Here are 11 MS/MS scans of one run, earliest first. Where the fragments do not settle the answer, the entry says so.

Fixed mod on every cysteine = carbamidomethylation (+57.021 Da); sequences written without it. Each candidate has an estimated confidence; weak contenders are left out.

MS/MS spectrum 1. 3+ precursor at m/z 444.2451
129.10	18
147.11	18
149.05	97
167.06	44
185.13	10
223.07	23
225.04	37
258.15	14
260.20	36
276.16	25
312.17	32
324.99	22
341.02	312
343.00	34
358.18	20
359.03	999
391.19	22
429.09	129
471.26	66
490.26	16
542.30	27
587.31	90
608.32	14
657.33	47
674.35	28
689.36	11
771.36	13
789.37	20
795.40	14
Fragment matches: none
What it could be: unknown

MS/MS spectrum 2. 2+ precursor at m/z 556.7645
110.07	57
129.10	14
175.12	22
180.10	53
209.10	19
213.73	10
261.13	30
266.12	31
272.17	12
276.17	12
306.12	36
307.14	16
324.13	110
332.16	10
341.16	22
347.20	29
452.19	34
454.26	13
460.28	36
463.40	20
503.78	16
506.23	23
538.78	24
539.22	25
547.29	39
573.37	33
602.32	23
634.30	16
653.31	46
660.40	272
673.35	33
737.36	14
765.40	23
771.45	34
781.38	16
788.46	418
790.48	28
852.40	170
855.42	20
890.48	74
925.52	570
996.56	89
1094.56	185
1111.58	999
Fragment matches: 129.10 [y(1)-H2O], 261.13 [b(2)], 307.14 [y(2)], 332.16 [b(3)], 506.23 [y(4)], 653.31 [y(5)], 852.40 [y(7)]
What it could be:
1. LM(+15.99)AQFAQCK: medium, 75%
2. anything else: very low, 25%
Another precursor seems to contribute: DAHQSLLATR [z=2] - 175.12 [y(1)], 347.20 [y(3)], 452.19 [b(4)], 460.28 [y(4)], 539.22 [b(5)], 660.40 [y(6)], 788.46 [y(7)], 925.52 [y(8)]

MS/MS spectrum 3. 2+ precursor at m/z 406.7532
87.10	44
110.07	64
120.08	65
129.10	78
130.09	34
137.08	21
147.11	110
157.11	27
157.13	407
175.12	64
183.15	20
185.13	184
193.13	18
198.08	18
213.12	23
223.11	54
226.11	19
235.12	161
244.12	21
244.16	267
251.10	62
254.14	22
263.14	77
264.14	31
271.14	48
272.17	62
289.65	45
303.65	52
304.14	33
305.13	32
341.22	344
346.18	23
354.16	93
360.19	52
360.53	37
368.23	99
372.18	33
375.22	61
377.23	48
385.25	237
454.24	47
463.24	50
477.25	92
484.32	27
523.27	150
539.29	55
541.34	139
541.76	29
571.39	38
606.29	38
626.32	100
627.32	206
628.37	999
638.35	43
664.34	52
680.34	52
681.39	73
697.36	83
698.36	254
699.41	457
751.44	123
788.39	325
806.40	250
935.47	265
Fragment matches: none
What it could be: not identified

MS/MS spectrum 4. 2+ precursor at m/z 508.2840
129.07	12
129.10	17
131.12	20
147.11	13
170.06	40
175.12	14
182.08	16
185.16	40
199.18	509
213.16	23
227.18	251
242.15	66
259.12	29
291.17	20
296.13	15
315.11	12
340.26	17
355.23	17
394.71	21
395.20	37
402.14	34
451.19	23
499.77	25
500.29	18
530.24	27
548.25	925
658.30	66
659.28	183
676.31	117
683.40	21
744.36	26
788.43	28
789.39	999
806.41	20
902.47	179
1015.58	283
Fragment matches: 129.10 [y(1)-H2O], 147.11 [y(1)], 199.18 [a(2)], 227.18 [b(2)], 340.26 [b(3)], 395.20 [y(7)^2], 499.77 [precursor-NH3^2], 500.29 [b(4)], 658.30 [y(6)-H2O], 659.28 [y(6)-NH3], 676.31 [y(6)], 789.39 [y(7)], 902.47 [y(8)]
What it could be:
1. LLLCSQPGK: medium, 75%
2. anything else: very low, 25%

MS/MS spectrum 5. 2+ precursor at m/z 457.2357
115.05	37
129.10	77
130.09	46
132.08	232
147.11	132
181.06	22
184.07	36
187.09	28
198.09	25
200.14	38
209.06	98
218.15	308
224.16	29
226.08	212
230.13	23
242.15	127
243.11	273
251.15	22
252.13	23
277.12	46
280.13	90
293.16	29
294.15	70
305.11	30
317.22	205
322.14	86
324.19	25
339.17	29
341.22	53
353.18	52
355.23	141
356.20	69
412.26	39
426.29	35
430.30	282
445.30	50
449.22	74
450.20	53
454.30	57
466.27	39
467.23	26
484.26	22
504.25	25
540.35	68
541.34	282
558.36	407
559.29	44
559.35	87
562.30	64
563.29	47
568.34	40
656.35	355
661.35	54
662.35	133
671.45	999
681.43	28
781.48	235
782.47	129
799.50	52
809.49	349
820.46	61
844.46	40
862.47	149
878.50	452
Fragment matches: 230.13 [a(2)], 559.29 [y(6)], 656.35 [y(7)]
What it could be:
1. AWPGGVGNR: low, 50%
2. anything else: low, 50%
Another precursor seems to contribute: NQLQLVAK [z=2] - 147.11 [y(1)], 218.15 [y(2)], 243.11 [b(2)], 317.22 [y(3)], 430.30 [y(4)], 558.36 [y(5)], 671.45 [y(6)], 799.50 [y(7)]

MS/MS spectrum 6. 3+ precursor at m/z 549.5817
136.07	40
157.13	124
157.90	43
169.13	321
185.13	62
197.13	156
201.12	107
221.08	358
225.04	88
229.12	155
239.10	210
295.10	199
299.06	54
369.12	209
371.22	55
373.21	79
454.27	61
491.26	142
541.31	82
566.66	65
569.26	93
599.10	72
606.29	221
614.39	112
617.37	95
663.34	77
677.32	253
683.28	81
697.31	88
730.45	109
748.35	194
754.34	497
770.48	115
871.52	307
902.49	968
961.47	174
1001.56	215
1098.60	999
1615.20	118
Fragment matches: 136.07 [immonium Y], 569.26 [y(4)], 683.28 [b(5)], 697.31 [y(6)], 754.34 [y(7)]
What it could be:
1. DKM(+15.99)YEPIGGASCFR: fairly high, 85%
2. anything else: very low, 15%
Mods: oxidation on M3 | Bond coverage: 4 of 13 | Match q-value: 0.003 | Order not shown by the fragments: D1-E5, P6-I7, G9-A10, S11-R14

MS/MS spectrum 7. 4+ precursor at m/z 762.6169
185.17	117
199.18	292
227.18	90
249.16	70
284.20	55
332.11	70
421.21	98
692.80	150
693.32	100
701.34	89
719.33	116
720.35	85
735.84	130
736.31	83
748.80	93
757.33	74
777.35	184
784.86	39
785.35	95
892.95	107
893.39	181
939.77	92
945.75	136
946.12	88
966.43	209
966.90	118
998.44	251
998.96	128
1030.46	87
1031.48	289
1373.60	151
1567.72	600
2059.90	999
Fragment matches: none
What it could be: no peptide assigned

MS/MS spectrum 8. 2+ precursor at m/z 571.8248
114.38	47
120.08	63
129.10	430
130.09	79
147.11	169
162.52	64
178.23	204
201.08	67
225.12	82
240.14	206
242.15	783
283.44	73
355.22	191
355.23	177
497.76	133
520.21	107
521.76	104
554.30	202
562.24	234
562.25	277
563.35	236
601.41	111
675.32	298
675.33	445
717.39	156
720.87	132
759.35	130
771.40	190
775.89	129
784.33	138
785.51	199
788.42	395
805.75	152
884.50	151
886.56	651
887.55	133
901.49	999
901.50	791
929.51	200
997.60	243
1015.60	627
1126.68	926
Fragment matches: 129.10 [y(1)-H2O], 130.09 [y(1)-NH3], 147.11 [y(1)], 225.12 [b(2)-NH3], 242.15 [b(2)], 355.23 [b(3)], 562.25 [y(5)], 675.33 [y(6)], 788.42 [y(7)], 901.50 [y(8)]
What it could be:
1. LQLLLGDENK: fairly high, 95%
Mods: none | Bond coverage: 5 of 9 | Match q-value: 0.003 | Order not shown by the fragments: L1-Q2, G6-N9

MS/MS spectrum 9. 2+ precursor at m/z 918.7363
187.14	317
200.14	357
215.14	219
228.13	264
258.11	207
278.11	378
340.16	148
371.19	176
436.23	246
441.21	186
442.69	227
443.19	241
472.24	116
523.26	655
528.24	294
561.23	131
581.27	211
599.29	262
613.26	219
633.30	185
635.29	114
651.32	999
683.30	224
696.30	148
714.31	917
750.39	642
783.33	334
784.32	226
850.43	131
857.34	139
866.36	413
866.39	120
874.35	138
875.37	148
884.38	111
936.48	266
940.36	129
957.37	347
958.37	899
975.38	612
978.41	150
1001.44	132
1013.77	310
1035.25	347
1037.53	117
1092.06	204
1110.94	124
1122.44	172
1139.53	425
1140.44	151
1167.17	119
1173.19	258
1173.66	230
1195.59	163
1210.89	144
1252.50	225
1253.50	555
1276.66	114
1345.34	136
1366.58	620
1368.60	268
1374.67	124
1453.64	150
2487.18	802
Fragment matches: none
What it could be: none found

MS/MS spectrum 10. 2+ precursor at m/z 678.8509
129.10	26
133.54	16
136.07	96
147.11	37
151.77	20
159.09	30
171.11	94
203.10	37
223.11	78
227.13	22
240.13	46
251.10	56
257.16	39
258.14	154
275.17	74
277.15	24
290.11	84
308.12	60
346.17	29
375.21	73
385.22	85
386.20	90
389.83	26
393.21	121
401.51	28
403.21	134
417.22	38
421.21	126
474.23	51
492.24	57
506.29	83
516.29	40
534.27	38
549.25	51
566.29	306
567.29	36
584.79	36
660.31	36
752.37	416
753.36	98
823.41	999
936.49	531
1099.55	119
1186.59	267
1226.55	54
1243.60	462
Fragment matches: none
What it could be: not identified

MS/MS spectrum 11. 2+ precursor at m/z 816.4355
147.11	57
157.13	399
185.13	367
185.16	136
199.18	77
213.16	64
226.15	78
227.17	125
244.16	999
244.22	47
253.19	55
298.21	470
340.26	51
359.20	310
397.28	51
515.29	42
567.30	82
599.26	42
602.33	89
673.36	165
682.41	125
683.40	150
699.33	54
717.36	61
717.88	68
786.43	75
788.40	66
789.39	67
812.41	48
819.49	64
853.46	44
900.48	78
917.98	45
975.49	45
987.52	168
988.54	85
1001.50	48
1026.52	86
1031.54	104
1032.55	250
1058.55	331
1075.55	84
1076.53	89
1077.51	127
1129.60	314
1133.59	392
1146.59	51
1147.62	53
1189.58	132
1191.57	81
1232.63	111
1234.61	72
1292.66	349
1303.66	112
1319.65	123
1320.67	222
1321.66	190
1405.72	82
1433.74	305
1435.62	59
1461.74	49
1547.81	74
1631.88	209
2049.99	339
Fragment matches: none
What it could be: no confident match

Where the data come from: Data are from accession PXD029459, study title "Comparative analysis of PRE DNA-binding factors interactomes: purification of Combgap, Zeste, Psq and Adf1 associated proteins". Material from Drosophila melanogaster was analysed. Affinity purification coupled to mass spectrometry was used to identify proteins associated with four Polycomb Response Element DNA-binding factors (Combgap, Psq, Zeste and Adf1) in Drosophila. Nuclear extracts from S2 cells were immunoprecipitated with polyclonal antibodies against each factor or with non-immune rabbit IgG as a control, each in triplicate. Sample conditions: strain: S2 cells; material: nuclear extract; extract: immunoprecipitation eluate. Digestion protease: trypsin. Data acquired on Orbitrap Fusion Lumos.